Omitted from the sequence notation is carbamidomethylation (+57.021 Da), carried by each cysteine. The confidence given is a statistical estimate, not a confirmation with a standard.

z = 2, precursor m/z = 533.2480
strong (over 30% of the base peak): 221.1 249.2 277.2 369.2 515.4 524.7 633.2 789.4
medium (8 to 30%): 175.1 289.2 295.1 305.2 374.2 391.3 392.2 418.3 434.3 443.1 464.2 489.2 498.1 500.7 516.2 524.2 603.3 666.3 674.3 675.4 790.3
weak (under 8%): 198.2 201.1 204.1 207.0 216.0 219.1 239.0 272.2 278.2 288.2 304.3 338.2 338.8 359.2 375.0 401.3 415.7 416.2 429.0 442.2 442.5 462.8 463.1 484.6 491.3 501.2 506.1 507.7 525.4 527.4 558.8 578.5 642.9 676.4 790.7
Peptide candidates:
* LYDANDAQR	almost certain
Molecular formula: C44H68N14O17
Error: -6.8 ppm
Share of listed intensity explained: 39%
Backbone bonds with an ion: 5 of 8
Protein match: RWP-RK domain-containing protein (AB1Y20_001414, A0AB34KB83)
Residues: 294-302
Species: Prymnesium parvum
Neutral mass: 1064.481 Da
Peak assignments:
| m/z | ion |
|---|---|
| 789.4 | y7 |
| 249.2 | a2 |
| 277.2 | b2 |
| 524.7 | parent-H2O++ |
| 790.3 | y7 iso1 |
| 603.3 | y5 |
| 674.3 | y6 |
| 489.2 | y4 |
| 392.2 | b3 |
| 175.1 | y1 |
| 374.2 | y3 or b3-H2O |
| 463.1 | b4 |

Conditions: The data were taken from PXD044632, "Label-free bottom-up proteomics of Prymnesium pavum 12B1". The analysed material came from Prymnesium parvum. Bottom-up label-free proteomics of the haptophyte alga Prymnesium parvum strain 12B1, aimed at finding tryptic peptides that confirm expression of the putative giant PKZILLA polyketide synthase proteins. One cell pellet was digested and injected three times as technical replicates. The sample: strain: 12B1; material: lyophilized cell pellet; extract: tryptic peptides (urea/SDS lysate). Enzymatic digestion was performed using trypsin. Instrument: Orbitrap Fusion (fragmentation by CID). Fragment tolerance: 0.5 m/z.